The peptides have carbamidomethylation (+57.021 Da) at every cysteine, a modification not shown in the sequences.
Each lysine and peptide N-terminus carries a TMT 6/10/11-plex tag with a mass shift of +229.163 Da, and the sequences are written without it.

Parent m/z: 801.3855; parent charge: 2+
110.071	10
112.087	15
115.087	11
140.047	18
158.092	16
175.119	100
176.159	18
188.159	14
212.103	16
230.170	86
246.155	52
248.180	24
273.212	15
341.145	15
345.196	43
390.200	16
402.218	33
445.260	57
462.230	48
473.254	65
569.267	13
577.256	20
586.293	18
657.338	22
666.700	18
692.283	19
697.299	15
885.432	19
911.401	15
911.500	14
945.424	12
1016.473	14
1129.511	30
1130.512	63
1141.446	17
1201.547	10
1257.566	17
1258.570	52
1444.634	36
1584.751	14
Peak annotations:
  175.12 y1
  246.16 y2
  586.29 y5
  945.42 y8
  1129.51 y10
  1257.57 y12
  345.20 b1
  402.22 b2
  473.25 b3
  657.34 b5
  885.43 b7
  1016.47 b8
  158.09 y1-NH3
  569.27 y5-NH3
  445.26 a3
  212.10 internal PN
  341.15 internal PNE
  112.09 imm R-NH3
  230.17 intact tag
Best hit: DGAPSPMMPNEAR
Estimated probability: 0.99
Mods: only the fixed ones | Elemental formula: C63[13C]4H109N18[15N]O22S2 | Calculated mass: 1600.7541 Da | Precursor mass error: +1.5 ppm | Share of listed intensity explained: 58% | Cleavages seen: 8 of 12 | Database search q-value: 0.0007 | Source protein: DNA-directed RNA polymerase subunit beta (NEMVEDRAFT_v1g189883, A7SHD8) | Location: 106-118 | Precursor neutral mass: 1600.756 Da | Order not shown by the fragments: P4-S5, P6-M7, P9-E11

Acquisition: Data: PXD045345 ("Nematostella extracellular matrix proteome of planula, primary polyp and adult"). Source organism: Nematostella vectensis. The sample: material: decellularized mesoglea (extracellular matrix). The proteins were cleaved with trypsin. Spectrometer: Q Exactive.